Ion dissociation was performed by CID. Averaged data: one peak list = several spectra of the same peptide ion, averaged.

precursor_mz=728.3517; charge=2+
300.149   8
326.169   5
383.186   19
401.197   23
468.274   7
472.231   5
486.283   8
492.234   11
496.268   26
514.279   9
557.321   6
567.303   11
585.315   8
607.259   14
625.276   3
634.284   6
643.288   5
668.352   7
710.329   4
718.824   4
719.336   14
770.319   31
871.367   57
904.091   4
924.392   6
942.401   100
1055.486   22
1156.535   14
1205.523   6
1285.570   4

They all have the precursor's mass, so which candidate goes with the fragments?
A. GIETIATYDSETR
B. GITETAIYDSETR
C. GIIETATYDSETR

Choice A, GIETIATYDSETR. Totals of matched b and y ions: 13 for A, 7 for B and 9 for C.

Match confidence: confident
Ion assignments: b3 at 300.149, b4-H2O at 383.186, b4 at 401.197, a5 at 486.283, y4 at 492.234, b5-H2O at 496.268, b5 at 514.279, a6 at 557.321, b6-H2O at 567.303, b6 at 585.315, y5 at 607.259, y11-H2O++ at 634.284, y11++ at 643.288, b7-H2O at 668.352, p-H2O++ at 719.336, y6 at 770.319, y7 at 871.367, y8-H2O at 924.392, y8 at 942.401, y9 at 1055.486, y10 at 1156.535, y11 at 1285.570